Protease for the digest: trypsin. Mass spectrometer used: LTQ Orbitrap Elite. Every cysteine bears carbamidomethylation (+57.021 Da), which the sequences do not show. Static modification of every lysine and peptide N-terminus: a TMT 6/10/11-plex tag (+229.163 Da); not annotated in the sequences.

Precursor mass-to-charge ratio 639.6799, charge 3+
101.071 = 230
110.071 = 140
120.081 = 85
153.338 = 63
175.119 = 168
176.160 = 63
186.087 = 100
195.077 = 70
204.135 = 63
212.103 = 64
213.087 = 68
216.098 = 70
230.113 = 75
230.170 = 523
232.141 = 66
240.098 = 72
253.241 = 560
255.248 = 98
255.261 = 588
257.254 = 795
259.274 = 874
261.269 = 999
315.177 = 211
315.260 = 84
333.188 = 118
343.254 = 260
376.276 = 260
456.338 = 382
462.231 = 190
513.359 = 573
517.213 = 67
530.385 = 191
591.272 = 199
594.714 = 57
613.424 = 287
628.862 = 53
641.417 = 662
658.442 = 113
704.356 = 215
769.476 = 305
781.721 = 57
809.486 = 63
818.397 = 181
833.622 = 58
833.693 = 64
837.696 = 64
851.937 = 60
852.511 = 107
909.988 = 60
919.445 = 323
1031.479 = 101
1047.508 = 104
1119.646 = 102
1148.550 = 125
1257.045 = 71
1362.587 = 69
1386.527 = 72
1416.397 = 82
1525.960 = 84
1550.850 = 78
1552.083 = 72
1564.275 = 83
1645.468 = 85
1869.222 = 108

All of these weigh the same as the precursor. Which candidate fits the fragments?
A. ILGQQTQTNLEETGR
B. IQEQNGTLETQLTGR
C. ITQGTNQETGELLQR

A
Matched b and y ions stand at 15 for A, 4 for B and 2 for C.

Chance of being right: 99%
Labelled peaks:
- immonium Q, 101.071
- y1, 175.119
- cleaved tag, 230.170
- y2, 232.141
- y3-H2O, 315.177
- a1, 315.260
- y3, 333.188
- b1, 343.254
- b2, 456.338
- y4, 462.231
- b3, 513.359
- y5, 591.272
- a4, 613.424
- b4, 641.417
- y6, 704.356
- b5, 769.476
- y7, 818.397
- b6-H2O, 852.511
- y8, 919.445
- y9, 1047.508
- y10, 1148.550